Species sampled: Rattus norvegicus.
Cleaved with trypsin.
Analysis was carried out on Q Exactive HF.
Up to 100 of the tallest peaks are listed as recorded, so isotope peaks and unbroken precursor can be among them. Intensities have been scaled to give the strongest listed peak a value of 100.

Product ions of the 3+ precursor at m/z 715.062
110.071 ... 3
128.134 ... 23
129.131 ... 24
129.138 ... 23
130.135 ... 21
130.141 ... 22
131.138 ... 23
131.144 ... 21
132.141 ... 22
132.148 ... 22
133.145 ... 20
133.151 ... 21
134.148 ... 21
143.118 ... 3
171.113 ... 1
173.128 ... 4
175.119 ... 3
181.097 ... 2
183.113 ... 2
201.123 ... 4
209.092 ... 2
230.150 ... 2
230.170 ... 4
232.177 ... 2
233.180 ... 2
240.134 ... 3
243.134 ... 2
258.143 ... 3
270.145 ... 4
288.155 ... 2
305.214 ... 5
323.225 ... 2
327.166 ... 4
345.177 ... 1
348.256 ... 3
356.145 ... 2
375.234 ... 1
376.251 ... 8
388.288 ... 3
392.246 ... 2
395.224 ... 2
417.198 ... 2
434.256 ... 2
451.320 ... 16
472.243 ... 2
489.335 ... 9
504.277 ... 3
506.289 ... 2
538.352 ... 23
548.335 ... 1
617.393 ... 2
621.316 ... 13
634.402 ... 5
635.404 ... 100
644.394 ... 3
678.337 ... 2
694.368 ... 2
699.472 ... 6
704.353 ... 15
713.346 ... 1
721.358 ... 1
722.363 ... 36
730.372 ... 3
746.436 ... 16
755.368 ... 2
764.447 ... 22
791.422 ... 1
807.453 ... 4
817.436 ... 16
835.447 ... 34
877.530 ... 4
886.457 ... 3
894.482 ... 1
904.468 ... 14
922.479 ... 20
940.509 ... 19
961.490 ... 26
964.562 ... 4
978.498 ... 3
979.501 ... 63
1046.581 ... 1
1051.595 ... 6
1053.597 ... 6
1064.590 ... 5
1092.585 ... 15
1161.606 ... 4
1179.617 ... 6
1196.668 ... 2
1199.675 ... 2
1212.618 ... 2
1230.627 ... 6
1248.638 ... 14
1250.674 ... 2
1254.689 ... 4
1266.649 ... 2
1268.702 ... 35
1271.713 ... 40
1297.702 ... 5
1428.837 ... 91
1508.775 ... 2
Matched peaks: 451.320 (y1 +K(tmtpro)), 538.352 (y2 +S), 635.404 (y3 +P), 764.447 (y4 +E), 877.530 (y5 +I), 964.562 (y6 +S), 1051.595 (y7 +S), 392.246 (b1 +(tmtpro)-S), 506.289 (b2 +N), 621.316 (b3 +D), 722.363 (b4 +T), 835.447 (b5 +L), 922.479 (b6 +S), 979.501 (b7 +G), 1092.585 (b8 +I), 1179.617 (b9 +S), 1266.649 (b10 +S), 1508.775 (b12 +IE), 617.393 (y3-18), 746.436 (y4-18), 704.353 (b4-18), 817.436 (b5-18), 904.468 (b6-18), 961.490 (b7-18), 1161.606 (b9-18), 1248.638 (b10-18), 694.368 (a4), 807.453 (a5), 894.482 (a6), 1064.590 (a8), 143.118 (internal-GI-28), 171.113 (internal-GI), 173.128 (internal-LS-28), 183.113 (internal-LS-18), 201.123 (internal-LS), 240.134 (internal-LSG-18), 243.134 (internal-IE), 258.143 (internal-LSG), 270.145 (internal-ISS-18), 288.155 (internal-ISS), 345.177 (internal-SGIS), 417.198 (internal-DTLS), 305.214 (tag ion), 128.134 (reporter ion), 129.131 (reporter ion), 129.138 (reporter ion), 130.135 (reporter ion), 130.141 (reporter ion), 131.138 (reporter ion), 131.144 (reporter ion), 132.141 (reporter ion), 132.148 (reporter ion), 133.145 (reporter ion), 133.151 (reporter ion), 134.148 (reporter ion)
Sequence: (tmtpro)-SNDTLSGISSIEPSK(tmtpro) (very high)
Calculated monoisotopic mass: 2142.1665 Da | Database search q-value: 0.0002 | Protein: Mitoguardin 2 (Miga2, A6JTY1) | Taxon: Rattus norvegicus | Residues whose order the peaks leave open: none